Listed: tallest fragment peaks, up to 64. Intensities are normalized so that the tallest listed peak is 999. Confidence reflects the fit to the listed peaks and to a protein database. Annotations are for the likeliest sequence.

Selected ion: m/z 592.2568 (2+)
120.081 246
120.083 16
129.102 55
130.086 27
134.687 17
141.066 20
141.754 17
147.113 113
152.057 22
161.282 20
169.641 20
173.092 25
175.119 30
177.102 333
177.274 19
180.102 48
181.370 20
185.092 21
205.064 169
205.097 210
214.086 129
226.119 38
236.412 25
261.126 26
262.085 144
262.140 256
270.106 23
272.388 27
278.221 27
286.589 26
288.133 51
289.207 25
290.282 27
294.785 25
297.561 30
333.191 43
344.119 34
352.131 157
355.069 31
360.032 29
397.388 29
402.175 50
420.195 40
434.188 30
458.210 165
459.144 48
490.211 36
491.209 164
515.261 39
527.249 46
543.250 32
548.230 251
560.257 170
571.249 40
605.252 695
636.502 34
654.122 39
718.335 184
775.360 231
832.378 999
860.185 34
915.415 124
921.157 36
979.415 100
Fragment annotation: 120.081 [imm(F)] | 129.102 [y1-H2O+] | 130.086 [y1-NH3+] | 147.113 [y1+] | 177.102 [a2+] | 205.064 [int(M(+15.99)G)] | 205.097 [b2+] | 262.085 [int(M(+15.99)GG)] | 262.140 [y2+] | 288.133 [b3-CH4SO+] | 352.131 [b3+] | 402.175 [b5-CH4SO+] | 434.188 [y4+] | 458.210 [y11-CH4SO++] | 490.211 [y11++] | 491.209 [y5+] | 515.261 [b6-CH4SO+] | 548.230 [y6+] | 560.257 [p-CH4SO++] | 605.252 [y7+] | 718.335 [y8+] | 775.360 [y9+] | 832.378 [y10+] | 915.415 [y11-CH4SO+] | 979.415 [y11+]
Top candidate: GFM(+15.99)GGLGGGGDDK 99%
Mods: oxidation on M3 | Elemental formula: C48H74N14O19S | Error: +1.3 ppm | Backbone bonds with an ion: 10 of 12 | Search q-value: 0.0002 | Organism: Candidatus Thiodictyon | Precursor neutral mass: 1182.499 Da

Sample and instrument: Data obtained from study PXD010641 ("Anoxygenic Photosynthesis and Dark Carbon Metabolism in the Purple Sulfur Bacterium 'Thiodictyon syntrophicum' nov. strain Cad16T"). Species sampled: Candidatus Thiodictyon syntrophicum str. Cad16. Sample conditions: strain: Cad16T; genome: GCA_002813775.1; material: cells from in situ dialysis bag culture; medium: autotrophic Pfennig's medium II; setting: Lake Cadagno chemocline, in situ. Protease for the digest: trypsin. Spectra were recorded on Q Exactive using HCD fragmentation.